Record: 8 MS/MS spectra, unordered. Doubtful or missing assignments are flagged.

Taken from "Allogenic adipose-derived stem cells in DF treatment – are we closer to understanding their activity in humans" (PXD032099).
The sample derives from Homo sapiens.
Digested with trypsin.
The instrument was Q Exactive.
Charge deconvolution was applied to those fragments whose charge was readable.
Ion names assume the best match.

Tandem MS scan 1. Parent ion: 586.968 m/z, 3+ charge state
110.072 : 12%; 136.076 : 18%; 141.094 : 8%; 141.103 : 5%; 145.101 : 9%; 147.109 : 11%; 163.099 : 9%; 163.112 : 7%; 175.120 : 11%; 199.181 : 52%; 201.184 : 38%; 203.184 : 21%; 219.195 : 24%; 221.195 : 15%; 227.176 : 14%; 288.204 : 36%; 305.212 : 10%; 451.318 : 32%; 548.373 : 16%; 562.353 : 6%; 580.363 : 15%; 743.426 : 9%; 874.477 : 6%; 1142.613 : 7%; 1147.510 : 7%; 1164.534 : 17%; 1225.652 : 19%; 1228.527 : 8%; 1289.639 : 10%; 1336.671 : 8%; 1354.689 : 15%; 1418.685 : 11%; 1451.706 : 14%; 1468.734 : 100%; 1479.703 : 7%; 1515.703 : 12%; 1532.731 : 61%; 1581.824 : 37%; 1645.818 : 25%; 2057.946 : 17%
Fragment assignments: 451.318 is y1, 580.363 is y2, 743.426 is y3, 1142.613 is y6, 1289.639 is y7, 1418.685 is y8, 1532.731 is y9, 1645.818 is y10, 227.176 is b2, 562.353 is y2-H2O, 1225.652 is y7-CH4SO, 1354.689 is y8-CH4SO, 1468.734 is y9-CH4SO, 1515.703 is y9-NH3, 1581.824 is y10-CH4SO, 199.181 is a2, 136.076 is imm. Y, 305.212 is cleaved tag
ID: ILNEM[+15.9949]RDQYEK[+304.2054], probability 99%
Share of listed intensity explained: 60%; Bond coverage: 8 of 10; Neutral mass: 1757.882 Da

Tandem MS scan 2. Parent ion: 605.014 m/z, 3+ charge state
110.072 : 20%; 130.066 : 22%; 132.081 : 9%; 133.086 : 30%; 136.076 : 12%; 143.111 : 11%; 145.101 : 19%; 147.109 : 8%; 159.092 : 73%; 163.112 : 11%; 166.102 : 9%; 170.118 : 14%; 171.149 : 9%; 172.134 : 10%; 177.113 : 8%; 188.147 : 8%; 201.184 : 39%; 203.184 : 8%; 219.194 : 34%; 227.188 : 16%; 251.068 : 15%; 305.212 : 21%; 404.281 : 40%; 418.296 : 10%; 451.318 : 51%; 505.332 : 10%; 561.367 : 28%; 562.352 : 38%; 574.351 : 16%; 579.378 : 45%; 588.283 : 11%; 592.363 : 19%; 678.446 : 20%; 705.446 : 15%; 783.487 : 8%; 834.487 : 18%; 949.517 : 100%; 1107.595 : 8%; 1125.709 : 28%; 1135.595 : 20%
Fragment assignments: 451.318 is y1, 579.378 is y2, 678.446 is y3, 404.281 is b1, 505.332 is b2, 592.363 is b3, 705.446 is b4, 834.487 is b5, 949.517 is b6, 1135.595 is b7, 561.367 is y2-H2O, 562.352 is y2-NH3, 574.351 is b3-H2O, 1107.595 is a7, 159.092 is imm. W, 305.212 is cleaved tag
ID: [+304.2054]-VTSIQ[+0.9840]DWVQK[+304.2054], probability 99%
Share of listed intensity explained: 59%; Bond coverage: 9 of 9; Neutral mass: 1812.020 Da

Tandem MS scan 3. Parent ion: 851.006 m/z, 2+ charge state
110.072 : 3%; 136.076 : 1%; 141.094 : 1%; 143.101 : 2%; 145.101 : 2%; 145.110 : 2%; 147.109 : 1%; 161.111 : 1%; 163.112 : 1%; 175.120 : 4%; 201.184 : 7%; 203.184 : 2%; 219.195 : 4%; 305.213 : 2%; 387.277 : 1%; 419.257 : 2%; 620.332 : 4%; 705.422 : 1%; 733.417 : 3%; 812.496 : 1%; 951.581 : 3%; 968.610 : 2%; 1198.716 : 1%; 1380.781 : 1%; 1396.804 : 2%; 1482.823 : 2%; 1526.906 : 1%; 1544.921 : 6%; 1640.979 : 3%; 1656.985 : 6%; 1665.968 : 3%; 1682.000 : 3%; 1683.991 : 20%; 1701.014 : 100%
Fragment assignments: 175.120 is y1, 387.277 is y3, 968.610 is y8, 419.257 is b1, 620.332 is b3, 733.417 is b4, 1526.906 is b11, 951.581 is y8-NH3, 1396.804 is b10-NH3, 705.422 is a4, 1701.014 is p, 305.213 is cleaved tag
ID: [+304.2054]-NSNIPTNLRVLR, probability 85%
Share of listed intensity explained: 63%; Bond coverage: 5 of 11; Neutral mass: 1699.997 Da

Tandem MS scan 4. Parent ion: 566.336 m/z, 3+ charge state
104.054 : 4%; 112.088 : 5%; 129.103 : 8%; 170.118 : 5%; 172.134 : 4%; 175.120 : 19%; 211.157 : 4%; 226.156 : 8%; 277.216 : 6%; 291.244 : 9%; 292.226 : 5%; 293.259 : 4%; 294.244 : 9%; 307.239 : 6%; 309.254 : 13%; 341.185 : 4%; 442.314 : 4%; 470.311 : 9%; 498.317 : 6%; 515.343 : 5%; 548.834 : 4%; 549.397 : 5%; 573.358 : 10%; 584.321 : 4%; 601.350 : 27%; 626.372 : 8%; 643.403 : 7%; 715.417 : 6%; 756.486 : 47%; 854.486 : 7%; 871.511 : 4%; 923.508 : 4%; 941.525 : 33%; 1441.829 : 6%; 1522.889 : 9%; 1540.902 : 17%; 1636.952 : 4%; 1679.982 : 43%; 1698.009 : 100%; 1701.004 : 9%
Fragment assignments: 175.120 is y1, 715.417 is y6, 941.525 is y8, 515.343 is b2, 498.317 is y4-NH3, 626.372 is y5-H2O, 923.508 is y8-H2O, 112.088 is imm. R-NH3
ID: [+304.2054]-LPPAAEPAERALR as its M+2 isotope, probability 55%
Neutral mass: 1695.986 Da (M+2 peak)

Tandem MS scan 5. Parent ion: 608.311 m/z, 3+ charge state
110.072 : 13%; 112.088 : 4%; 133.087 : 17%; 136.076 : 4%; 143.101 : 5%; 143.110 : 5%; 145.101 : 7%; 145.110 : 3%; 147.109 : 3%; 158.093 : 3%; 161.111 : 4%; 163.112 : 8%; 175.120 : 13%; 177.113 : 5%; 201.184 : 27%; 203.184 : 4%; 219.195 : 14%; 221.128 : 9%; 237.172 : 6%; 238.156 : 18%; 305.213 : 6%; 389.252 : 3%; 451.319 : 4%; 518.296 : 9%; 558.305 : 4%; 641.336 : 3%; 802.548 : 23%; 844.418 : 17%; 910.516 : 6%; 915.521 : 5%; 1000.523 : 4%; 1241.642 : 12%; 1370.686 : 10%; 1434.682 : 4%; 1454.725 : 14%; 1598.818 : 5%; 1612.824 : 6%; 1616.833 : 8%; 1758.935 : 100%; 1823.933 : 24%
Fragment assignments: 175.120 is y1, 389.252 is y3, 518.296 is y4, 844.418 is y8, 1000.523 is y9, 1434.682 is b10, 158.093 is y1-NH3, 915.521 is b5-CH4SO, 1241.642 is b9-CH4SO, 1370.686 is b10-CH4SO, 112.088 is imm. R-NH3, 305.213 is cleaved tag
ID: [+304.2054]-M[+15.9949]ELERPGGN[+0.9840]EITR, probability 75%
Neutral mass: 1821.911 Da

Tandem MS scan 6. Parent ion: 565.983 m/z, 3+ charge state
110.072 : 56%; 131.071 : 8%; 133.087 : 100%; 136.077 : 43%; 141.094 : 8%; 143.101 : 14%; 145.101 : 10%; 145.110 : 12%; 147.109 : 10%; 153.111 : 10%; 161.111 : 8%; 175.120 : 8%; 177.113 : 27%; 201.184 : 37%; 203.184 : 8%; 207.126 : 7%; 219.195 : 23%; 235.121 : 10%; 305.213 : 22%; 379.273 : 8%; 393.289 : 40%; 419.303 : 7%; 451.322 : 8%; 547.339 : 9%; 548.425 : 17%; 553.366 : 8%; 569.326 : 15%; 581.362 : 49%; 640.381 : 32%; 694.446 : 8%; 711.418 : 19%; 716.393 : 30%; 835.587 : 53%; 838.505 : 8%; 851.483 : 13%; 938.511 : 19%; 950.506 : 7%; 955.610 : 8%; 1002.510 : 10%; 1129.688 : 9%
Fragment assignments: 640.381 is y6, 711.418 is y7, 1002.510 is y10, 581.362 is b2, 694.446 is b3, 838.505 is b5, 851.483 is y9-CH4SO, 938.511 is y10-CH4SO, 553.366 is a2, 136.077 is imm. Y, 305.213 is cleaved tag
ID: [+304.2054]-IYISGM[+15.9949]APRPSLA, probability 75%
Neutral mass: 1694.927 Da

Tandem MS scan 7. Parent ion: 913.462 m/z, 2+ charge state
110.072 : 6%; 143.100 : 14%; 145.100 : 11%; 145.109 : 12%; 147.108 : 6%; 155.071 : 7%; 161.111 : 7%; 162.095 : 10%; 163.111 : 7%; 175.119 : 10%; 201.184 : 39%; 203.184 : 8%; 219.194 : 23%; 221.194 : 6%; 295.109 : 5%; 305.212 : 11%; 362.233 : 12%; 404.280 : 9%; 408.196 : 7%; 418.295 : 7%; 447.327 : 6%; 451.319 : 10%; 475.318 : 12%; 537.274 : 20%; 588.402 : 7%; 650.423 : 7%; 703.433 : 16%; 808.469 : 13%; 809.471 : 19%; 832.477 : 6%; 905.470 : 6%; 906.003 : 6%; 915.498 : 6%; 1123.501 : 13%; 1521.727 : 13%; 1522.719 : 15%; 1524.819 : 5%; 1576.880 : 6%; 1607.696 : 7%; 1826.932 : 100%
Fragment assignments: 175.119 is y1, 537.274 is y4, 1123.501 is y9, 362.233 is b1, 475.318 is b2, 588.402 is b3, 703.433 is b4, 832.477 is b5, 447.327 is a2, 305.212 is cleaved tag
ID: [+304.2054]-GLIDEVNQ[+0.9840]DFTNR, probability 55%; alternatively [+304.2054]-GLIDEVN[+0.9840]QDFTNR, probability 40%
Positional isomers that this scan does not fully resolve.
Neutral mass: 1824.909 Da

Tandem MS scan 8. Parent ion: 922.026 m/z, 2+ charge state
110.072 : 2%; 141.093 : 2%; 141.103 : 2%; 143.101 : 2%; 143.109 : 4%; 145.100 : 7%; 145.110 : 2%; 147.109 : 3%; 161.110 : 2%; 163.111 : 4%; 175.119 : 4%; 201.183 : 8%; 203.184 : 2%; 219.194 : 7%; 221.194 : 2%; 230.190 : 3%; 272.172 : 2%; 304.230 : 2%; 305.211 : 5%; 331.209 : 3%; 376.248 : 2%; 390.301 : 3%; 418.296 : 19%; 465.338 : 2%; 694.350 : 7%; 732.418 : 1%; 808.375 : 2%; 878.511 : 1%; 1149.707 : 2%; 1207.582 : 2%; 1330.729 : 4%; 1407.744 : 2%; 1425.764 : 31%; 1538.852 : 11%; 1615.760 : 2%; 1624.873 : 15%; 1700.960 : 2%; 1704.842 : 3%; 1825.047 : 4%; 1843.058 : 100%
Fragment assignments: 175.119 is y1, 331.209 is y3, 694.350 is y6, 1425.764 is y10, 418.296 is b1, 1149.707 is b5, 1407.744 is y10-H2O, 390.301 is a1, 1843.058 is p, 732.418 is int PSK[+304.2054]D, 305.211 is cleaved tag
ID: [+304.2054]-LPSK[+304.2054]DYAEVGR, probability 60%
Neutral mass: 1842.037 Da